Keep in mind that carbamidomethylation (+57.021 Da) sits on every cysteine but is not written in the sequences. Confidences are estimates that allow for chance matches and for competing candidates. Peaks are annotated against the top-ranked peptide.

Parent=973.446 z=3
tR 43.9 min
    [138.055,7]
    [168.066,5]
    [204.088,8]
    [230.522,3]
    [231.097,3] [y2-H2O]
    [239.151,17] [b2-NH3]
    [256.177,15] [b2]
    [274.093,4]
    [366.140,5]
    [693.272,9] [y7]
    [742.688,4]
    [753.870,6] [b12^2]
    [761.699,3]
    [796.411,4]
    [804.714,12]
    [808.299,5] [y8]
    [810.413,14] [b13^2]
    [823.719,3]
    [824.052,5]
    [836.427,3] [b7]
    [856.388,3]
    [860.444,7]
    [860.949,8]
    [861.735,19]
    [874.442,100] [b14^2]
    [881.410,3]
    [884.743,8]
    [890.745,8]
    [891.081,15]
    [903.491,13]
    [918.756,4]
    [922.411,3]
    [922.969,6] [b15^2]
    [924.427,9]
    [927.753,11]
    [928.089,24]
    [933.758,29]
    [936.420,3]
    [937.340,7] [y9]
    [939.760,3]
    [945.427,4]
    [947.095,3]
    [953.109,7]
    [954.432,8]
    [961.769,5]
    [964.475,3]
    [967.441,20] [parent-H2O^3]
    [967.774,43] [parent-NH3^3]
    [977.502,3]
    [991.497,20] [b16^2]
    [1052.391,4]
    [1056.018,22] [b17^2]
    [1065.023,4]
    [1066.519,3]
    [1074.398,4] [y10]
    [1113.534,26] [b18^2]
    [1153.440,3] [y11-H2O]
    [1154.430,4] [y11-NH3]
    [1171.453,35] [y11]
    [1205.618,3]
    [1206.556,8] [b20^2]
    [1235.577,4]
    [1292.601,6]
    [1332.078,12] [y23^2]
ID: VRPPQEEQEREQLQPHEN(+0.98)GEGNSET [90%]
Modifications: deamidation on N18 | Formula: C118H184N38O49

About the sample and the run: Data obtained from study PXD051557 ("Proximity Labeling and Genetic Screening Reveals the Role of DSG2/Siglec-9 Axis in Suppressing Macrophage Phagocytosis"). The sample analysed here came from Homo sapiens. Sample details: strain: A375 melanoma cell line; material: cells; extract: streptavidin enrichment of biotinylated proteins. Enzyme used for proteolysis: trypsin. Fragmentation: HCD; instrument: Q Exactive.